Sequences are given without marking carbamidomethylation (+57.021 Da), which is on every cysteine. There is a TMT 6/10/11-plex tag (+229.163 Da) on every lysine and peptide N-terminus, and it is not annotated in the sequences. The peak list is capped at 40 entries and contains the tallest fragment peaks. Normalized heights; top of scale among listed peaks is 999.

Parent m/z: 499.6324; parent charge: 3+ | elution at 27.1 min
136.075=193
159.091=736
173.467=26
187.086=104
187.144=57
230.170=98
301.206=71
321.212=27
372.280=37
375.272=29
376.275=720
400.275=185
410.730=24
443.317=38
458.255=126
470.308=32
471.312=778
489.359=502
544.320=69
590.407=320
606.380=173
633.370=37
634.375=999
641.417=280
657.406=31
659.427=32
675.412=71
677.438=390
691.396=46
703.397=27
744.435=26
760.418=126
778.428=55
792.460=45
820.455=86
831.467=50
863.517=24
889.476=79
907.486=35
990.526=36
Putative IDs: {"AVAYWSTLK": "high"}
Mods: only the fixed ones
Elemental formula: C66[13C]8H115N13[15N]2O17
Mass error: -3.4 ppm
Cleavages seen: 8 of 8
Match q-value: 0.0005
Protein's organism: Chaetomium thermophilum
Measured neutral mass: 1495.875 Da
Stretches of unproven order: none
Peaks accounted for: 136.075 imm. Y, 159.091 imm. W, 230.170 intact tag, 301.206 b(1), 372.280 a(2), 376.275 y(1), 400.275 b(2), 443.317 a(3), 471.312 b(3), 489.359 y(2), 590.407 y(3), 606.380 a(4), 634.375 b(4), 659.427 y(4)-H2O, 677.438 y(4), 792.460 a(5), 820.455 b(5), 863.517 y(5), 889.476 b(6)-H2O, 907.486 b(6), 990.526 b(7)-H2O

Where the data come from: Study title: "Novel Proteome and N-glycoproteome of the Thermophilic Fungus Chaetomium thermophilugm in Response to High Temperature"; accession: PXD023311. Origin (species): Thermochaetoides thermophila. Recorded for this sample: strain: CGMCC 3.17990; material: mycelium; medium: CCM medium; time: 3 days growth; temperature: 30, 50 and 55 °C mixed in one TMT set; fraction: 12. Proteins were digested with trypsin. Instrument used: Q Exactive Plus. Fragmentation used: HCD.